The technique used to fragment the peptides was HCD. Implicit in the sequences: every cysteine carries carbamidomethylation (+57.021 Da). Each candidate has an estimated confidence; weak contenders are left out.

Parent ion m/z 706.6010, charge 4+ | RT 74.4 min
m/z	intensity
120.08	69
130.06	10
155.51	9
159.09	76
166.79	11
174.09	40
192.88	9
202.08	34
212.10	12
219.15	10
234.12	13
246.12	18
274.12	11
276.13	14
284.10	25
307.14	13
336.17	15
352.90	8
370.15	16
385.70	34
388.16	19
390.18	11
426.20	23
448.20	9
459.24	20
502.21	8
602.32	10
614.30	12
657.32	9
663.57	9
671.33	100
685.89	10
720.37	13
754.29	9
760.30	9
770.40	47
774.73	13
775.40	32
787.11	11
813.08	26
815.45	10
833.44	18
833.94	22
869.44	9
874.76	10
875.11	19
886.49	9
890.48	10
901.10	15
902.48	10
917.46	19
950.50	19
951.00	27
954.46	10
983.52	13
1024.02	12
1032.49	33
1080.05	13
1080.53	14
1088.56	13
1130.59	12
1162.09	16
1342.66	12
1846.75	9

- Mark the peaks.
  120.08 [imm F], 159.09 [imm W], 174.09 [a2], 202.08 [b2], 212.10 [internal-PN], 246.12 [internal-SW-CO], 274.12 [internal-SW], 276.13 [internal-FQ], 307.14 [y2], 336.17 [y6++], 370.15 [b3-H2O], 385.70 [y7++], 388.16 [b3], 390.18 [internal-NFQ], 426.20 [internal-PNVD], 448.20 [internal-WNF], 459.24 [y8++], 502.21 [b4], 614.30 [y5], 671.33 [y6], 760.30 [b6-NH3], 770.40 [y7], 774.73 [y20+++], 833.44 [y15++], 833.94 [y15++ iso1], 917.46 [y8], 950.50 [y17++], 951.00 [y17++ iso1], 1024.02 [y18++], 1032.49 [y9], 1342.66 [y12]

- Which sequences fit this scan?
  NSWNFQFPHPLLPNVDFVGGLHCK [confident]

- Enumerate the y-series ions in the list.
  y2, y5, y6, y7, y8, y9, y12, y15, y17, y18 and y20.